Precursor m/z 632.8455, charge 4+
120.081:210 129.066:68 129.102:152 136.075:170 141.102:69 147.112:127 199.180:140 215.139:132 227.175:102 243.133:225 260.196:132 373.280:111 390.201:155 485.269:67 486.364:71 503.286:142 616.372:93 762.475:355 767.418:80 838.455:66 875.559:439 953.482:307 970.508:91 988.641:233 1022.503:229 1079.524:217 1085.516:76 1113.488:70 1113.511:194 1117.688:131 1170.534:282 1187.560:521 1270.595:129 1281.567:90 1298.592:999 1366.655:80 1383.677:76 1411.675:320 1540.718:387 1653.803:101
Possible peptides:
1. KPLH(+57.02)YAADC(+57.02)GQLEILEFLLLK (prob. 50%)
2. (+57.02)-KPLHYAADC(+57.02)GQLEILEFLLLK (prob. 10%)
Observed mass: 2527.353 Da
Peak labels for the first candidate: 120.08 is immonium F, 129.10 is y1-H2O, 136.08 is immonium Y, 147.11 is y1, 199.18 is int. IL-CO, 215.14 is int. LE-CO, 227.18 is int. IL, 243.13 is int. LE, 260.20 is y2, 373.28 is y3, 390.20 is int. LEF, 486.36 is y4, 503.29 is int. ILEF, 762.48 is y6, 767.42 is b6, 838.46 is b7, 875.56 is y7, 953.48 is b8, 988.64 is y8, 1085.52 is a9, 1113.51 is b9, 1117.69 is y9, 1170.53 is b10, 1270.60 is a11, 1281.57 is b11-NH3, 1298.59 is b11, 1383.68 is a12, 1411.68 is b12, 1540.72 is b13, 1653.80 is b14

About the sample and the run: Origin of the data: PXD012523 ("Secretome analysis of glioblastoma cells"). Species sampled: Homo sapiens. Protease: trypsin. The instrument in this experiment was Q Exactive.